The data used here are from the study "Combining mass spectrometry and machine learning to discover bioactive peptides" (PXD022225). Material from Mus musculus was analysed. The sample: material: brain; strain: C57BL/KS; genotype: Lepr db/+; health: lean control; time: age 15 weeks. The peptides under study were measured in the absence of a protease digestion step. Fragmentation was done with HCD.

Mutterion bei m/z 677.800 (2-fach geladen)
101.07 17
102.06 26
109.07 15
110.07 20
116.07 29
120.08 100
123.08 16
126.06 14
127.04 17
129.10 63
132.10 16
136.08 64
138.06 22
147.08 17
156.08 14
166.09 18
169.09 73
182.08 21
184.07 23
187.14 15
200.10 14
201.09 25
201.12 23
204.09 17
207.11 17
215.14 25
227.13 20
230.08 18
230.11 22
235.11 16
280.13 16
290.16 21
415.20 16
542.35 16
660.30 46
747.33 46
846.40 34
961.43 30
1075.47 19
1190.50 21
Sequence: SDRSATEVDNNF
ID confidence: good
Other possibilities: none
PTMs: none; Bond coverage: 5 of 11; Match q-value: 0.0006; From protein: Pre-mRNA 3'-end-processing factor FIP1 (Fip1l1, Q9D824); Protein positions: 318-329; Observed mass: 1353.585 Da; Residues whose order the peaks leave open: S1-E7
Marked peaks: 166.09: y1+, 280.13: y2+, 747.33: b7+, 846.40: b8+, 961.43: b9+, 1075.47: b10+, 102.06: immonium E, 120.08: immonium F